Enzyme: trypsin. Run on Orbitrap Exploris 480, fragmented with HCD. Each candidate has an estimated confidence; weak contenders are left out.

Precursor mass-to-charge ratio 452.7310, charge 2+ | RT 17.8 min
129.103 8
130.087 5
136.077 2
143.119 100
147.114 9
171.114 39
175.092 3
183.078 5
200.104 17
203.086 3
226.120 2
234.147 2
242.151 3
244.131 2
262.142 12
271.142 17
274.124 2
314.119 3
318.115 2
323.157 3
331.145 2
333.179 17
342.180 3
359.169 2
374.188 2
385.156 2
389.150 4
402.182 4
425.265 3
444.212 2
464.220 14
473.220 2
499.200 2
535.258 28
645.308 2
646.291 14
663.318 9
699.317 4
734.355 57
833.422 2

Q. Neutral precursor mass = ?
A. Taking the proton mass 1.00728 off the m/z and then multiplying by 2 gives 903.447 Da.

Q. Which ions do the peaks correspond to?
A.
m/z 129.103: y1-H2O
m/z 130.087: y1-NH3
m/z 143.119: a2
m/z 147.114: y1
m/z 171.114: b2
m/z 175.092: int. AM-CO
m/z 200.104: int. AQ
m/z 203.086: int. AM
m/z 242.151: b3
m/z 244.131: y2-H2O
m/z 262.142: y2
m/z 271.142: int. AQA
m/z 274.124: int. AMA
m/z 318.115: int. MAD
m/z 323.157: y6-H2O++
m/z 331.145: int. QAM
m/z 333.179: y3
m/z 359.169: y7-NH3++
m/z 389.150: int. AMAD
m/z 402.182: int. AQAM
m/z 464.220: y4
m/z 535.258: y5
m/z 645.308: y6-H2O
m/z 646.291: y6-NH3
m/z 663.318: y6
m/z 734.355: y7
m/z 833.422: y8

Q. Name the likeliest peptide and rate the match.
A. AVAQAMADK, probability 99%

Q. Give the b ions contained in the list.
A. b2 and b3.

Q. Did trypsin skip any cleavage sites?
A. None.